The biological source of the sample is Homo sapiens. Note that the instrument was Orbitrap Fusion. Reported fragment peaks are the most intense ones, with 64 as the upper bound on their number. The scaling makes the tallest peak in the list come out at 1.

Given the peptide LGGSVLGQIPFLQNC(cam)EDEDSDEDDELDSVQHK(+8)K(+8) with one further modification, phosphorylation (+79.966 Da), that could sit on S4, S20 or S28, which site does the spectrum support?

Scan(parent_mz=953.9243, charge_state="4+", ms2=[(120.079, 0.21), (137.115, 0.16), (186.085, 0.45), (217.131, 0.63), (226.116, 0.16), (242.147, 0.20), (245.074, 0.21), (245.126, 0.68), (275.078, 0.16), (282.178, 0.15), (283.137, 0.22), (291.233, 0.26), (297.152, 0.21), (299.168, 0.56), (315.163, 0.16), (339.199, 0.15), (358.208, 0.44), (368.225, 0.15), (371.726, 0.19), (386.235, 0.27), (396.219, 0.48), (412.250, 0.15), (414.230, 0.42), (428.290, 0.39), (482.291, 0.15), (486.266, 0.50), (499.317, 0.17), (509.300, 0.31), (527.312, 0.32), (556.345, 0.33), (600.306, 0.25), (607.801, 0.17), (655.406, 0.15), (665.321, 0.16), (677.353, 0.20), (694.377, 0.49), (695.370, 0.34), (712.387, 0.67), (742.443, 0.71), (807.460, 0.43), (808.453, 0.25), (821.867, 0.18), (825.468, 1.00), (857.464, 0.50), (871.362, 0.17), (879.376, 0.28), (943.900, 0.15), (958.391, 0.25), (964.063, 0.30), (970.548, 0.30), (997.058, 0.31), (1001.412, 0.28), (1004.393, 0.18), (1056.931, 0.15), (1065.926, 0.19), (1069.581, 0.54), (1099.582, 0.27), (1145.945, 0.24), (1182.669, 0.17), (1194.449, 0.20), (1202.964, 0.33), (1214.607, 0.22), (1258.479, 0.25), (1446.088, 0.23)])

The ion evidence from y(6) at 742.443, y(7) at 857.464 and y(8) at 970.548 matches a modified S20 and not a modification on S28. The signal assigned to b(8) at 712.387, b(9) at 825.468 and b(11) at 1069.581 is compatible with S20 and not with S4. Result: site S20, LGGSVLGQIPFLQNC(cam)EDEDS(ph)DEDDELDSVQHK(+8)K(+8).

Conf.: near certain, 99%
Ion assignments: immonium F at 120.079, y(1)-H2O at 137.115, GQ internal at 186.085, PF-CO internal at 217.131, QI internal at 242.147, ED internal at 245.074, PF internal at 245.126, NC(cam) internal at 275.078, y(2) at 291.233, b(4)-H2O at 297.152, LGQ internal at 299.168, b(4) at 315.163, QIP internal at 339.199, IPF internal at 358.208, y(6)^2+ at 371.726, a(5) at 386.235, b(5)-H2O at 396.219, LGQI internal at 412.250, b(5) at 414.230, y(3) at 428.290, QIPF internal at 486.266, a(6) at 499.317, b(6)-H2O at 509.300, b(6) at 527.312, y(4) at 556.345, PFLQN internal at 600.306, y(10)^2+ at 607.801, y(5) at 655.406, y(11)^2+ at 665.321, b(8)-H2O at 694.377, b(8)-NH3 at 695.370, b(8) at 712.387, y(6) at 742.443, b(9)-H2O at 807.460, b(9)-NH3 at 808.453, y(14)-H3PO4^2+ at 821.867, b(9) at 825.468, y(7) at 857.464, y(15)-H3PO4^2+ at 879.376, y(16)-H3PO4^2+ at 943.900, y(8) at 970.548, y(17)-H3PO4^2+ at 1001.412, y(18)-H3PO4^2+ at 1065.926, b(11) at 1069.581, y(9) at 1099.582, y(19)-H3PO4^2+ at 1145.945, b(12) at 1182.669, y(20)-H3PO4^2+ at 1202.964, y(10) at 1214.607, y(23)^2+ at 1446.088